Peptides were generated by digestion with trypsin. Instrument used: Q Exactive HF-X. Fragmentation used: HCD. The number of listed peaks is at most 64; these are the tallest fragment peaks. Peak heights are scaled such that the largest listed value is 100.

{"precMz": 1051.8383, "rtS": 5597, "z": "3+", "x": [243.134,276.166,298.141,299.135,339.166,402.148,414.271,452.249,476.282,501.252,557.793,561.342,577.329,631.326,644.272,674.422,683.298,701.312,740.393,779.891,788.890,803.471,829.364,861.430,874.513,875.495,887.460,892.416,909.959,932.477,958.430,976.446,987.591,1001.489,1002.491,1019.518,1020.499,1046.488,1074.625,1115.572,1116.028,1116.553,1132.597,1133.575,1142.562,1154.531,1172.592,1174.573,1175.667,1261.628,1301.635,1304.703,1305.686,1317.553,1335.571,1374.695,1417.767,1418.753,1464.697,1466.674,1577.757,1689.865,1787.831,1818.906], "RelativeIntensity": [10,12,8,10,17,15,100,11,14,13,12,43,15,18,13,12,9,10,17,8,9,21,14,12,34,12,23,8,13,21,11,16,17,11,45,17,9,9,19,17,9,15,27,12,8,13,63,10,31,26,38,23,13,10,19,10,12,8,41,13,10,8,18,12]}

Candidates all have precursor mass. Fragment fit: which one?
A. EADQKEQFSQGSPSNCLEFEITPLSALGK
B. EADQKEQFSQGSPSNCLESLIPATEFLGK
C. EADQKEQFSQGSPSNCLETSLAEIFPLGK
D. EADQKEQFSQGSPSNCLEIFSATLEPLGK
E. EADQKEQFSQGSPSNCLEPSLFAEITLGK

Option C, EADQKEQFSQGSPSNCLETSLAEIFPLGK.

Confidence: 99%
Assignments: 414.27 -> y4; 561.34 -> y5; 674.42 -> y6; 803.47 -> y7; 874.51 -> y8; 987.59 -> y9; 1074.63 -> y10; 1175.67 -> y11; 1304.70 -> y12; 1417.77 -> y13; 861.43 -> y16++; 1818.91 -> y17; 909.96 -> y17++; 701.31 -> b6; 829.36 -> b7; 976.45 -> b8; 1335.57 -> b12; 683.30 -> b6-H2O; 958.43 -> b8-H2O; 1317.55 -> b12-H2O; 1466.67 -> b27-H2O++; 299.14 -> internal PSN; 402.15 -> internal PSNC; 644.27 -> internal PSNCLE